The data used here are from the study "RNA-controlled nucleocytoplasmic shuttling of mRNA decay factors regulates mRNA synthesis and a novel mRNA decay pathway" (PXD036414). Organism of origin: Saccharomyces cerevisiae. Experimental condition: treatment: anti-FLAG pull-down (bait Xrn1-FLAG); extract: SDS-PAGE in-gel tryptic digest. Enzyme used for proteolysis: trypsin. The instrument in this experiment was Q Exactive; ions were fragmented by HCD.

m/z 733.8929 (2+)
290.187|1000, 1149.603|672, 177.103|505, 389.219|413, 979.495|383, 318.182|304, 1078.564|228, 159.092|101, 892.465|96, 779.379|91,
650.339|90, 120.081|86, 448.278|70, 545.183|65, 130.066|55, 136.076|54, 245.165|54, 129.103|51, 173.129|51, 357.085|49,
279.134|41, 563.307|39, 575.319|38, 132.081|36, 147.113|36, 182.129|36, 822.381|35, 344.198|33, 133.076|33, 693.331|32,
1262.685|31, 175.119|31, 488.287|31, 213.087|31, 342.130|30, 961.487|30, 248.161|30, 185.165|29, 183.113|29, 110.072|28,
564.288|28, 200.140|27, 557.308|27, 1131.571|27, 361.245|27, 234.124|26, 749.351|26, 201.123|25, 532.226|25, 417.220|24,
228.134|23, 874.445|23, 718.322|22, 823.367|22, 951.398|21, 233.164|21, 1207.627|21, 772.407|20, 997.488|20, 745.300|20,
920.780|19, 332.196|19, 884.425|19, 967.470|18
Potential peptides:
1) [+57.0215]-FIAVSLESDSLTK (confidence 0.85)
2) anything else (confidence 0.15)
Modified residues: carbamidomethylation on the N-terminus
Chemical formula: C65H107N15O23
Calculated mass: 1465.7664 Da
Precursor error: +3.3 ppm
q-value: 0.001
Protein's organism: Saccharomyces cerevisiae
Neutral mass: 1465.771 Da
Order taken from the database: none
Ions assigned:
mz,ion
120.081,immonium F
129.103,y1-H2O
147.113,y1
173.129,internal SL-CO
177.103,a1
183.113,internal SL-H2O
201.123,internal SL
248.161,y2
290.187,a2
318.182,b2
361.245,y3
389.219,b3
448.278,y4
488.287,b4
557.308,b5-H2O
563.307,y5
575.319,b5
650.339,y6
779.379,y7
874.445,y8-H2O
892.465,y8
961.487,y9-H2O
979.495,y9
1078.564,y10
1149.603,y11
1262.685,y12